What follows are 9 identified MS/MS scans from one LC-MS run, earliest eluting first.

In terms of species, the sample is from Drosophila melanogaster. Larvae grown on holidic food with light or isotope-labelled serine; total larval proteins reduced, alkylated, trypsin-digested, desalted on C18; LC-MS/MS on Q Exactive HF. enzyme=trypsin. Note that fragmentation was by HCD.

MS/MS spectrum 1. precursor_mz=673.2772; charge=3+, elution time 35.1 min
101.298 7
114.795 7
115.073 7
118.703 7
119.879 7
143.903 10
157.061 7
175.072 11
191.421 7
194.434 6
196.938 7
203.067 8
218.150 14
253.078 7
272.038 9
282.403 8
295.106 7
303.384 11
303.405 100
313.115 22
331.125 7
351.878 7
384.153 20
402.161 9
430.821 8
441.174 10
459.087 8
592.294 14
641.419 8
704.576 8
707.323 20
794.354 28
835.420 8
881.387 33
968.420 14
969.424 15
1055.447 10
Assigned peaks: 218.150: y2 +AK, 592.294: y6, 707.323: y7 +D, 794.354: y8 +S, 881.387: y9 +S, 968.420: y10 +S, 1055.447: y11 +S, 331.125: b3 +ESN, 402.161: b4 +A, 313.115: b3-H2O, 384.153: b4-H2O, 441.174: b5-H2O, 157.061: int. SS-H2O, 175.072: int. SS, 203.067: int. SD, 969.424: y10 13C
Peptide candidates:
1) ESNAGAGSSDSSSSSDTSGEAK, high
Modified residues: none; Precursor error: +5.2 ppm; Bond coverage: 9 of 21

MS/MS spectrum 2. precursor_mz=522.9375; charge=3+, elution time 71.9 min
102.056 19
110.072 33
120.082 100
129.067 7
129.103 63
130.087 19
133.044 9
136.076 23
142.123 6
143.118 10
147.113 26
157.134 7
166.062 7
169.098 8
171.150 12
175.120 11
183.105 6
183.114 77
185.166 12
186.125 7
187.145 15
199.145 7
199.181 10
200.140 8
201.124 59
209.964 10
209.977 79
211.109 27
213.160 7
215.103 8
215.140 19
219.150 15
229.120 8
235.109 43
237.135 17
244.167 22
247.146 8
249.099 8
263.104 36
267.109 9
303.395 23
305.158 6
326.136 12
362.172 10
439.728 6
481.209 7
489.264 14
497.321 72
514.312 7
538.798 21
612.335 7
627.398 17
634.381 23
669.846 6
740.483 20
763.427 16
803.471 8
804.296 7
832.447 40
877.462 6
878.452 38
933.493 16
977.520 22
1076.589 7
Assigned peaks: 147.113: y1 +K, 244.167: y2 +P, 497.321: y4 +PR, 634.381: y5 +H, 763.427: y6 +E, 878.452: y7 +D, 439.728: y7++, 977.520: y8 +V, 489.264: y8++, 1076.589: y9 +V, 538.798: y9++, 612.335: y10++ +F, 669.846: y11++ +D, 229.120: b2 +EV, 129.103: y1-H2O, 130.087: y1-NH3, 211.109: b2-H2O, 326.136: b3-H2O, 102.056: a1, 201.124: a2, 171.150: int. VV-CO, 199.145: int. VV, 215.103: int. VD, 219.150: int. FV-CO, 235.109: int. DF-CO, 247.146: int. FV, 249.099: int. EH-H2O, 263.104: int. DF, 267.109: int. EH, 362.172: int. VDF, 481.209: int. VDEH, 110.072: immonium H, 120.082: immonium F
Peptide candidates:
1) EVDFVVDEHPRPK, very high
Modified residues: none; Precursor error: +4.4 ppm; Bond coverage: 10 of 12

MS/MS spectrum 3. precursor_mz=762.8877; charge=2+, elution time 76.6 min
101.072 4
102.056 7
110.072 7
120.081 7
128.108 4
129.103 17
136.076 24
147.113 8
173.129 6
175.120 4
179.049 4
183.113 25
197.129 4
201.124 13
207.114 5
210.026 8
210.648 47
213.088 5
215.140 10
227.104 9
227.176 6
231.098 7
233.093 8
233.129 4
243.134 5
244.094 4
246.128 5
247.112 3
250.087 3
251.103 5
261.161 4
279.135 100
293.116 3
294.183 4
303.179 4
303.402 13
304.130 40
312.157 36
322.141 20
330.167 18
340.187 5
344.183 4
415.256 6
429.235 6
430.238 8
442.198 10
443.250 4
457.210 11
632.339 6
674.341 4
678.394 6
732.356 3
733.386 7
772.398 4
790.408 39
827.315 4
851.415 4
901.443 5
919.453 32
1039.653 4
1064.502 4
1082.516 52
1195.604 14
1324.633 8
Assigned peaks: 175.120: y1 +R, 303.179: y2 +Q, 632.339: y5 +SEI, 733.386: y6 +T, 790.408: y7 +G, 919.453: y8 +E, 1082.516: y9 +Y, 1195.604: y10 +I, 1324.633: y11 +E, 201.124: b2 +VT, 330.167: b3 +E, 443.250: b4 +I, 772.398: y7-H2O, 901.443: y8-H2O, 1064.502: y9-H2O, 183.113: b2-H2O, 312.157: b3-H2O, 173.129: a2, 415.256: a4, 213.088: int. TE-H2O, 215.140: int. EI-CO, 231.098: int. TE, 243.134: int. EI, 293.116: int. YE, 344.183: int. TEI, 101.072: immonium Q, 102.056: immonium E, 136.076: immonium Y
Peptide candidates:
1) VTEIYEGTSEIQR, very high
Modified residues: none; Precursor error: +9.2 ppm; Bond coverage: 9 of 12

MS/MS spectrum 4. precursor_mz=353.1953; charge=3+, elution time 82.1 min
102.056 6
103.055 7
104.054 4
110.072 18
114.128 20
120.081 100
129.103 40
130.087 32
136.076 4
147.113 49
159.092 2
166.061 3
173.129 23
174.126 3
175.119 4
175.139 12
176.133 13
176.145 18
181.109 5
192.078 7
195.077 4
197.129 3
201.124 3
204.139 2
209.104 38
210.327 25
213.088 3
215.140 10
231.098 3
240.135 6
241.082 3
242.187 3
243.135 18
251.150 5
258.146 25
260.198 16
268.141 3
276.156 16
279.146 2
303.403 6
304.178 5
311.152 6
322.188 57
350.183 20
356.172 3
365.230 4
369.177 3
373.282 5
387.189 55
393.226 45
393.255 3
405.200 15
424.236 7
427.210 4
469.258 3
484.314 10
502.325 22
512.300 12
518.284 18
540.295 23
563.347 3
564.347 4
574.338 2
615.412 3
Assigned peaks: 147.113: y1 +K, 276.156: y2 +E, 405.200: y3 +E, 518.284: y4 +L, 209.104: b2 +AH, 322.188: b3 +L, 393.226: b4 +A, 540.295: b5 +F, 129.103: y1-H2O, 130.087: y1-NH3, 258.146: y2-H2O, 387.189: y3-H2O, 304.178: b3-H2O, 181.109: a2, 365.230: a4, 512.300: a5, 215.140: int. LE-CO, 243.135: int. LE, 251.150: int. HL, 469.258: int. HLAF, 102.056: immonium E, 110.072: immonium H, 120.081: immonium F
Peptide candidates:
1) AHLAFLEEK, very high
Modified residues: none; Precursor error: +3.5 ppm; Bond coverage: 7 of 8

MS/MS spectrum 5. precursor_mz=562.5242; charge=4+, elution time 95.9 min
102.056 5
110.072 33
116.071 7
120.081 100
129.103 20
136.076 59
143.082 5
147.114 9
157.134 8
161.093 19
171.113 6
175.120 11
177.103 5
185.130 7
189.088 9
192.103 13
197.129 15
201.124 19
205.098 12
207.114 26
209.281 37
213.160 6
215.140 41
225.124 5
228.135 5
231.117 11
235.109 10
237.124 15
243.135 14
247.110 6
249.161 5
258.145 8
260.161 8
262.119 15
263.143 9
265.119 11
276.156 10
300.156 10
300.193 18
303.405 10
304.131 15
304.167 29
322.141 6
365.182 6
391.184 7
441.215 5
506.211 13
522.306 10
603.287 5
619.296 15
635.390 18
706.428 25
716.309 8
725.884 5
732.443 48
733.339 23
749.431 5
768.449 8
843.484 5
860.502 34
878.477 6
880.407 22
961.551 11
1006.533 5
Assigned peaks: 175.120: y1 +R, 522.306: y4 +YLA, 635.390: y5 +L, 706.428: y6 +A, 843.484: y7 +H, 189.088: b2 +TS, 161.093: a2, 102.056: immonium E, 110.072: immonium H, 136.076: immonium Y
Peptide candidates:
1) TSGVTDHYALDDEHALYLAR, high
Modified residues: none; Precursor error: +3.3 ppm; Bond coverage: 6 of 19

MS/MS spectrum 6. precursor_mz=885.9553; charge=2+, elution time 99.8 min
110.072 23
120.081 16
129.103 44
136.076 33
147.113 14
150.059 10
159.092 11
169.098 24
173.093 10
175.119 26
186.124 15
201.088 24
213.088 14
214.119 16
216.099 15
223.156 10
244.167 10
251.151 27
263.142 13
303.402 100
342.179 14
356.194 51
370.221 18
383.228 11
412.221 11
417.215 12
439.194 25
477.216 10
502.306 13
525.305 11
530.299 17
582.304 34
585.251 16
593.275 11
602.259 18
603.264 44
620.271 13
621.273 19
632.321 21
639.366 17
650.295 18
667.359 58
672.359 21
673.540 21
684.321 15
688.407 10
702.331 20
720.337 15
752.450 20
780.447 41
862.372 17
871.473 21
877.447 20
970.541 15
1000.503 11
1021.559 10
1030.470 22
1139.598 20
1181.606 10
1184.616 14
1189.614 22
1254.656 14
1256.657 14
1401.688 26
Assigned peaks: 175.119: y1 +R, 632.321: y5, 1189.614: y10, 1401.688: y12 +PD, 214.119: b2 +NV, 370.221: b3 +R, 582.304: b5 +PD, 780.447: b7 +VV, 1139.598: b10 +MVE, 342.179: y3-NH3, 186.124: a2, 752.450: a7, 877.447: p-NH3++
Peptide candidates:
1) NVRPDVVMVELC(cam)PSR, high
Modified residues: carbamidomethylation on C12; Precursor error: +2.5 ppm; Bond coverage: 6 of 14

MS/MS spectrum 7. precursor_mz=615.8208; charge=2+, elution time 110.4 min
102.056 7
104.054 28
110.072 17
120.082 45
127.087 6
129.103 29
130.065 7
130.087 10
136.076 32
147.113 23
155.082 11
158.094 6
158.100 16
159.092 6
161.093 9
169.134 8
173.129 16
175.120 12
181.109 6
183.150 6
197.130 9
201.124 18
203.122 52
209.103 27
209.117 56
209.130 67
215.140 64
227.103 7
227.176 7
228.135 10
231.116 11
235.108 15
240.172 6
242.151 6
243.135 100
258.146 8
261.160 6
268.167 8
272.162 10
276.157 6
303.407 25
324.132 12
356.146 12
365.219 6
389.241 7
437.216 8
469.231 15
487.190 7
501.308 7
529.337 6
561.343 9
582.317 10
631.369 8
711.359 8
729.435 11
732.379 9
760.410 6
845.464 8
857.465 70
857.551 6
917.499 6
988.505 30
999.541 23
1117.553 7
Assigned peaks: 147.113: y1 +K, 276.157: y2 +E, 389.241: y3 +L, 631.369: y5 +EL, 760.410: y6 +E, 857.465: y7 +P, 988.505: y8 +M, 1117.553: y9 +E, 243.135: b2 +IE, 129.103: y1-H2O, 130.087: y1-NH3, 258.146: y2-H2O, 215.140: a2, 356.146: int. PEE, 469.231: int. PEEL, 487.190: int. EMPE, 582.317: int. PEELL, 711.359: int. PEELLE, 102.056: immonium E, 104.054: immonium M
Peptide candidates:
1) IEMPEELLEK, very high
Modified residues: none; Precursor error: +4.6 ppm; Bond coverage: 8 of 9

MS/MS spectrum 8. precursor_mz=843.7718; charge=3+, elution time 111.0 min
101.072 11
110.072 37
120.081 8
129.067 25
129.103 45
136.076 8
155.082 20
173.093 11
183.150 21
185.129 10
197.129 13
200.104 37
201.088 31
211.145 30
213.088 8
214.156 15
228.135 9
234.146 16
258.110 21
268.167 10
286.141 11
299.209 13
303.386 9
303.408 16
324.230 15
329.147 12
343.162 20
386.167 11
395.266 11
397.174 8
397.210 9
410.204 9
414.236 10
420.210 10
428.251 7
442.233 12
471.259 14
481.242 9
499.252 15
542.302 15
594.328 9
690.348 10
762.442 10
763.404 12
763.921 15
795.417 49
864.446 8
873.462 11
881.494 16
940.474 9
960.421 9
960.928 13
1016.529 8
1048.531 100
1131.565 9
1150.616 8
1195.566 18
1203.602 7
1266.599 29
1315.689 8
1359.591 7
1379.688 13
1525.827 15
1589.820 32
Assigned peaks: 234.146: y2 +SK, 420.210: y4 +GE, 763.404: y7 +TNK, 864.446: y8 +T, 1048.531: y10 +PS, 1195.566: y11 +M(ox), 1266.599: y12 +A, 1379.688: y13 +I, 690.348: y13++, 1589.820: y15 +PI, 795.417: y15++, 873.462: y17++ +GV, 129.067: b2 +GA, 200.104: b3 +A, 329.147: b4 +E, 386.167: b5 +G, 499.252: b6 +L, 940.474: b11, 1150.616: b13 +PI, 129.103: y1-H2O, 173.093: y3-H2O++, 1131.565: y11-CH4SO, 1315.689: y13-CH4SO, 1525.827: y15-CH4SO, 481.242: b6-H2O, 101.072: a2, 471.259: a6, 183.150: int. PI-CO, 185.129: int. IA, 197.129: int. VP, 201.088: int. AE, 211.145: int. PI, 228.135: int. GLG, 258.110: int. AEG, 286.141: int. GLD, 324.230: int. PII, 343.162: int. GLDG, 395.266: int. PIIA, 542.302: int. PIIAM(ox)
Peptide candidates:
1) GAAEGLDGLGVPIIAM(ox)PSTTNKGESK, very high
Modified residues: oxidation on M16; Precursor error: +5.7 ppm; Bond coverage: 15 of 25

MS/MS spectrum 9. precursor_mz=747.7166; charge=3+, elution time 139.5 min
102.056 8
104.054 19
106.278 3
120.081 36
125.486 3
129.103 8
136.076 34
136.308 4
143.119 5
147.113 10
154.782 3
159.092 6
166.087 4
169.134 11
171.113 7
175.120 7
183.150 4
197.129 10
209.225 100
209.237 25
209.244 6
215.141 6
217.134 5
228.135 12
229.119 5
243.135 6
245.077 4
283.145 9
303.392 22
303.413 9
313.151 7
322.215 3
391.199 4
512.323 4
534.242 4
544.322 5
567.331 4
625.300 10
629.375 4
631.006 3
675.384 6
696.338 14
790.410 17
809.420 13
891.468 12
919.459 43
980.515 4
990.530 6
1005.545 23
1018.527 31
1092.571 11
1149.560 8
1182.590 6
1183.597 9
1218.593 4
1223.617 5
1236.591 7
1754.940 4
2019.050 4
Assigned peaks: 147.113: y1 +K, 625.300: y4 +WYE, 313.151: y4++, 696.338: y5 +A, 809.420: y6 +I, 1005.545: y8 +PV, 1092.571: y9 +S, 1223.617: y10 +M, 512.323: b4, 675.384: b5 +Y, 790.410: b6 +D, 919.459: b7 +E, 1018.527: b8 +V, 1149.560: b9 +M, 1236.591: b10 +S, 129.103: y1-H2O, 891.468: y7-NH3, 1218.593: b10-H2O, 990.530: a8, 169.134: int. PV-CO, 197.129: int. PV, 215.141: int. LE-CO, 229.119: int. EV, 243.135: int. LE, 245.077: int. DE, 567.331: int. PVIAW, 102.056: immonium E, 104.054: immonium M, 136.076: immonium Y, 159.092: immonium W
Peptide candidates:
1) RLELYDEVMSPVIAWYEK, very high
Modified residues: none; Precursor error: +4.1 ppm; Bond coverage: 11 of 17